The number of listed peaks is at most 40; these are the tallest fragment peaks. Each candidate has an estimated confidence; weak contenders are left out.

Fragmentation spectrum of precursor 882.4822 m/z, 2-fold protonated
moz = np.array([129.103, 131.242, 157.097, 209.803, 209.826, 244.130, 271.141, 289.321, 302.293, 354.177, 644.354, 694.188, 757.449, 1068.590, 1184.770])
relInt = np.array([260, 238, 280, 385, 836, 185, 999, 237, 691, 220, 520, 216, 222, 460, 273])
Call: GVNLPNTPVDLPALSEK (confidence 90%)
Modifications: none | Formula: C78H130N20O26 | Calculated mass: 1762.9465 Da | Mass error: +1.9 ppm
Peak assignments: {"a2": 129.10, "b2": 157.10, "b3": 271.14, "y6": 644.35, "y7": 757.45, "y10": 1068.59}

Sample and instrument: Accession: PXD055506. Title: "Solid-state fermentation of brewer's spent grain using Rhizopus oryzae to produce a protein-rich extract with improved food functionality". The study covers Hordeum vulgare and Rhizopus arrhizus. Sample conditions: treatment: solid-state fermentation with Rhizopus oryzae; material: brewer's spent grain. The enzyme used for digestion was trypsin. Peptides were fragmented with HCD and the spectra were recorded on Q Exactive HF.